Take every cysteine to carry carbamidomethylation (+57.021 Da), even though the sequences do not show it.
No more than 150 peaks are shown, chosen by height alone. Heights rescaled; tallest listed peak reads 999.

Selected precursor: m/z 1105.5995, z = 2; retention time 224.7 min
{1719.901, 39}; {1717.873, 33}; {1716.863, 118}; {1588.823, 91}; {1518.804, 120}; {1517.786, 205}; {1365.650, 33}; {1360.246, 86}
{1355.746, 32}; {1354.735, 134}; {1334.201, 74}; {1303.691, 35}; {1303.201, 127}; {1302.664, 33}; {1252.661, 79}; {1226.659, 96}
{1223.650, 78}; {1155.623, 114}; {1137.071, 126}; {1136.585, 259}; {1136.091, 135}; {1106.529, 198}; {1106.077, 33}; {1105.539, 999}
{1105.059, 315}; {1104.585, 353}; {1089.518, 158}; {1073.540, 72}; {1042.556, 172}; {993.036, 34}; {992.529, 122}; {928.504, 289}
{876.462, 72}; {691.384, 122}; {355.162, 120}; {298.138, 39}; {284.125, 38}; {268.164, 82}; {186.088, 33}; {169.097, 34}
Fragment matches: 928.50: y8, 1042.56: y9 +N, 1155.62: y10 +L, 1226.66: y11 +A, 1354.74: y12 +Q, 1517.79: y13 +Y, 1588.82: y14 +A, 1716.86: y15 +Q, 992.53: y18^2 +PAV, 169.10: int. PA, 268.16: int. PAV, 993.04: y18^2 M+1, 1355.75: y12 M+1, 1717.87: y15 M+1
Proposed peptide: ILPAVQAYQALNPLTEAELR 0.90
Modified residues: none | Monoisotopic mass: 2209.2107 Da | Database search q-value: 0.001 | Source protein: Class 3 aminotransferase (PP_4154, Q88FE3) | Organism: Pseudomonas putida | Stretches of unproven order: P3-V5, P13-R20

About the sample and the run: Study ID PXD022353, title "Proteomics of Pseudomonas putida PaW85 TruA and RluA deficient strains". The sample derives from Pseudomonas putida KT2440. Sample conditions: strain: PaW85 (KT2440 isogenic); material: whole cells; genotype: rluA deletion; medium: M9 glucose + casamino acids; time: mid-log phase. Digestion protease: trypsin. Acquisition instrument: LTQ Orbitrap XL.